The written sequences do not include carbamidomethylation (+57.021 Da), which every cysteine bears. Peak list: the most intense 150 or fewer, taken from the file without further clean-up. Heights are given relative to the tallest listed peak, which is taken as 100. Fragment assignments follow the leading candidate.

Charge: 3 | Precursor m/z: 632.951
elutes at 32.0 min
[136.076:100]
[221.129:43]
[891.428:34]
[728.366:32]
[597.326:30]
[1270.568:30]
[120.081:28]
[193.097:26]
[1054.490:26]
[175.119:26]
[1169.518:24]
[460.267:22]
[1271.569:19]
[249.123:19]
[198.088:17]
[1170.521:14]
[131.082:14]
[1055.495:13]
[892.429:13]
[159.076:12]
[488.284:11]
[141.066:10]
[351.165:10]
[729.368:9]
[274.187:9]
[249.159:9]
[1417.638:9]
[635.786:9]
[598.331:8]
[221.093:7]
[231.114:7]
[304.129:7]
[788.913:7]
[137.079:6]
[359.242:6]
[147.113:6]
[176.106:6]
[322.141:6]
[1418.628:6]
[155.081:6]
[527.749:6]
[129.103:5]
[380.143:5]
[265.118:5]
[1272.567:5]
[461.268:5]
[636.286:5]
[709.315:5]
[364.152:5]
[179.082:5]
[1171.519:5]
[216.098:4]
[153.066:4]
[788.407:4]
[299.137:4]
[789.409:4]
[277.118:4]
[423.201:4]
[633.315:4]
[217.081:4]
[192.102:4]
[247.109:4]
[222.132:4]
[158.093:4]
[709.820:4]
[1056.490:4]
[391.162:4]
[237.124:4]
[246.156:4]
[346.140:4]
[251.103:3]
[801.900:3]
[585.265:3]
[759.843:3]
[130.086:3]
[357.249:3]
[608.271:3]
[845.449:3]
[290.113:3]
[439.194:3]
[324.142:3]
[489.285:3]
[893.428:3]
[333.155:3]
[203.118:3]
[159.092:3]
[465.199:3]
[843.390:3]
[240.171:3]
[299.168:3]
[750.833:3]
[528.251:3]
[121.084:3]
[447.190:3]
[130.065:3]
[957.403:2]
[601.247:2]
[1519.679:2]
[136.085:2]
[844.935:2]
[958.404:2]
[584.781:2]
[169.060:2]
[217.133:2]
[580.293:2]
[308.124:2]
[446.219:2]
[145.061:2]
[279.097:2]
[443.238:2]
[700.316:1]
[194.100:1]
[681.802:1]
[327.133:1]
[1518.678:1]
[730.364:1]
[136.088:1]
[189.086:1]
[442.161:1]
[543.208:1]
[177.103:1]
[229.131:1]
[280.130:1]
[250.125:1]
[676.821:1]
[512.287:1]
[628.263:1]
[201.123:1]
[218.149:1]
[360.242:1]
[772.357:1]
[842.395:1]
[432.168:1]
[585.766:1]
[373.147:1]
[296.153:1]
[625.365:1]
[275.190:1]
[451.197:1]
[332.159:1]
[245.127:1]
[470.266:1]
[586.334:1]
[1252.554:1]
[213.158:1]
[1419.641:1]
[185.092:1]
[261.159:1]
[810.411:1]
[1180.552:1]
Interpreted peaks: 120.08 [F immonium], 121.08 [F immonium+i], 131.08 [a2], 136.08 [Y immonium], 137.08 [Y immonium+i], 141.07 [b2-H2O], 145.06 [SG internal], 158.09 [y1-NH3], 159.08 [b2], 159.09 [W immonium], 175.12 [y1], 189.09 [TS[+27.9949]-CO internal], 193.10 [GY-CO internal], 194.10 [GY-CO internal+i], 198.09 [b3-H2O], 216.10 [b3], 217.08 [TS[+27.9949] internal], 221.09 [GY internal], 221.13 [TF-CO internal], 222.13 [TF-CO internal+i], 231.11 [TF-H2O internal], 237.12 [YT-CO internal], 247.11 [YT-H2O internal], 249.12 [TF internal], 250.13 [TF internal+i], 251.10 [S[+27.9949]Y-CO internal], 265.12 [YT internal], 274.19 [y2], 275.19 [y2+i], 279.10 [S[+27.9949]Y internal], 290.11 [SGY-H2O internal], 299.14 [YY-CO internal], 299.17 [y4^2], 304.13 [GYT-H2O internal], 308.12 [SGY internal], 322.14 [GYT internal], 327.13 [YY internal], 346.14 [FTS[+27.9949]-H2O internal], 364.15 [FTS[+27.9949] internal], 380.14 [TS[+27.9949]Y internal], 432.17 [YMH internal], 442.16 [S[+27.9949]YY internal], 443.24 [y3-NH3], 446.22 [y6^2], 460.27 [y3], 461.27 [y3+i], 465.20 [TFTS[+27.9949] internal], 527.75 [y7^2], 528.25 [y7^2+i], 543.21 [TS[+27.9949]YY internal], 580.29 [y4-NH3], 585.27 [y8^2], 585.77 [y8^2+i], 597.33 [y4], 598.33 [y4+i], 635.79 [y9^2], 636.29 [y9^2+i], 700.32 [y10-H2O^2], 709.32 [y10^2], 709.82 [y10^2+i], 728.37 [y5], 729.37 [y5+i], 730.36 [y5+2i], 750.83 [y11-H2O^2], 759.84 [y11^2], 891.43 [y6], 892.43 [y6+i], 893.43 [y6+2i], 1054.49 [y7], 1055.50 [y7+i], 1056.49 [y7+2i], 1169.52 [y8], 1170.52 [y8+i], 1171.52 [y8+2i], 1252.55 [y9-H2O], 1270.57 [y9], 1271.57 [y9+i], 1272.57 [y9+2i], 1417.64 [y10], 1518.68 [y11], 1519.68 [y11+i]
Peptide candidates: {"ASGYTFTS[+27.9949]YYMHWVR": "strong"}
Modified residues: formylation on S8
Monoisotopic mass: 1895.8301 Da
Matched intensity: 79%
Protein: Immunoglobulin heavy variable 1-46 (IGHV1-46, P01743)
Residues: 43-57
Taxon: Homo sapiens
Neutral mass: 1895.831 Da
Order not shown by the fragments: A1-S2

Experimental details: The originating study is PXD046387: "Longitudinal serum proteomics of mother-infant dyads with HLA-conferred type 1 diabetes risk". Taxon: Homo sapiens. Sample details: material: serum; clinical group: HLA-conferred type 1 diabetes risk. Digestion: trypsin. The spectra come from Q Exactive HF, and fragmentation was by HCD.